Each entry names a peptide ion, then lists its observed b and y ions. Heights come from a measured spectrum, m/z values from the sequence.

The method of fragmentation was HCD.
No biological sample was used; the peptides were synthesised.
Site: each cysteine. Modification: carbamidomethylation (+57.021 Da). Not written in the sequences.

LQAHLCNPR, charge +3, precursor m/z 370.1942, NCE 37
{659.329, 100} [y5]
{546.245, 91} [y4]
{272.172, 36} [y2]
{398.698, 23} [y6²⁺]
{796.388, 22} [y6]
{175.119, 21} [y1]
{386.215, 14} [y3]
{434.216, 4} [y7²⁺]
{242.150, 3} [b2]
{867.425, 3} [y7]
{450.246, 2} [b4]
{313.187, 1} [b3]

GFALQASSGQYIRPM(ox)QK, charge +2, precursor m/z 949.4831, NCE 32
{276.134, 100} [b3]
{205.097, 30} [b2]
{1310.652, 30} [y11]
{1381.689, 30} [y12]
{675.346, 28} [b7]
{389.218, 22} [b4]
{519.260, 21} [y4]
{1223.605, 20} [b12]
{1136.588, 14} [y9]
{1509.748, 12} [y13]
{755.378, 11} [y13²⁺]
{788.445, 11} [y6]
{811.920, 11} [y14²⁺]
{951.508, 11} [y7]
{1379.707, 11} [b13]
{588.314, 9} [b6]
{517.277, 7} [b5]
{847.438, 5} [y15²⁺]
{691.348, 3} [y12²⁺]
{275.171, 2} [y2]

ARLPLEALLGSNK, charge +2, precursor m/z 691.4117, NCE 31
{864.530, 100} [b8]
{977.614, 100} [b9]
{405.209, 83} [y4]
{261.156, 50} [y2]
{518.293, 50} [y5]
{680.409, 50} [b6]
{751.446, 50} [b7]
{1034.636, 50} [b10]
{1121.668, 50} [b11]
{147.113, 33} [y1]
{348.188, 33} [y3]
{1041.594, 33} [y10]
{1235.711, 33} [b12]
{228.146, 17} [b2]
{376.227, 17} [b7²⁺]
{432.769, 17} [b8²⁺]
{702.414, 17} [y7]

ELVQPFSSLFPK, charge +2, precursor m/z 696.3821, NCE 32
{922.503, 100} [y8]
{243.134, 71} [b2]
{244.166, 33} [y2]
{391.234, 19} [y3]
{342.202, 14} [b3]
{461.755, 14} [y8²⁺]
{678.382, 13} [y6]
{1050.562, 10} [y9]
{825.451, 8} [y7]
{1149.630, 7} [y10]
{591.350, 6} [y5]
{147.113, 5} [y1]
{470.261, 3} [b4]

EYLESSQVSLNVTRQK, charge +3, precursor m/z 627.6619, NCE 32
{673.873, 100} [y12²⁺]
{738.394, 86} [y13²⁺]
{945.548, 60} [y8]
{794.936, 51} [y14²⁺]
{745.432, 32} [y6]
{630.357, 31} [y11²⁺]
{293.113, 24} [b2]
{1044.616, 19} [y9]
{532.320, 17} [y4]
{858.516, 16} [y7]
{522.812, 12} [y9²⁺]
{631.389, 11} [y5]
{473.277, 10} [y8²⁺]
{586.841, 9} [y10²⁺]
{147.113, 8} [y1]
{431.272, 6} [y3]
{1346.739, 4} [y12]
{275.171, 3} [y2]
{406.197, 3} [b3]
{876.468, 3} [y15²⁺]
{1172.675, 3} [y10]
{373.219, 2} [y6²⁺]
{429.761, 2} [y7²⁺]
{1259.707, 2} [y11]
{216.140, 1} [y3²⁺]

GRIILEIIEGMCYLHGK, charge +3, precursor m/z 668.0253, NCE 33
{682.425, 100} [b6]
{795.509, 94} [b7]
{965.433, 43} [y8]
{1094.476, 32} [y9]
{341.193, 26} [y3]
{908.593, 22} [b8]
{777.371, 20} [y6]
{204.134, 15} [y2]
{617.341, 11} [y5]
{454.277, 10} [y4]
{553.382, 10} [b5]
{398.258, 9} [b7²⁺]
{1207.560, 9} [y10]
{908.412, 8} [y7]
{1037.635, 8} [b9]
{341.716, 7} [b6²⁺]
{440.298, 6} [b4]
{389.189, 5} [y6²⁺]
{483.220, 5} [y8²⁺]
{547.742, 5} [y9²⁺]
{1094.657, 5} [b10]
{147.113, 4} [y1]
{454.710, 2} [y7²⁺]
{1225.697, 2} [b11]
{454.800, 1} [b8²⁺]

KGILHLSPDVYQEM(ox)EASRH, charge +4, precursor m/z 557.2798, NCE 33
{156.077, 100} [y1]
{530.811, 22} [b10²⁺]
{481.277, 21} [b9²⁺]
{549.351, 20} [b5]
{470.247, 19} [y4]
{599.290, 17} [y5]
{375.237, 13} [b7²⁺]
{275.179, 11} [b5²⁺]
{399.210, 11} [y3]
{746.325, 7} [y6]
{412.292, 6} [b4]
{612.343, 6} [b11²⁺]
{739.322, 6} [y12²⁺]
{749.467, 6} [b7]
{875.368, 6} [y7]
{373.666, 5} [y6²⁺]
{961.547, 5} [b9]
{1060.615, 5} [b10]
{331.721, 4} [b6²⁺]
{493.217, 4} [y12³⁺]
{662.435, 4} [b6]
{438.187, 3} [y7²⁺]
{782.838, 3} [y13²⁺]
{1003.426, 3} [y8]
{235.627, 2} [y4²⁺]
{299.208, 2} [b3]
{451.250, 2} [b12³⁺]
{583.748, 2} [y9²⁺]
{633.283, 2} [y10²⁺]
{676.372, 2} [b12²⁺]
{200.109, 1} [y3²⁺]
{423.763, 1} [b8²⁺]
{502.217, 1} [y8²⁺]
{522.228, 1} [y13³⁺]
{690.796, 1} [y11²⁺]
{740.893, 1} [b13²⁺]
{1166.490, 1} [y9]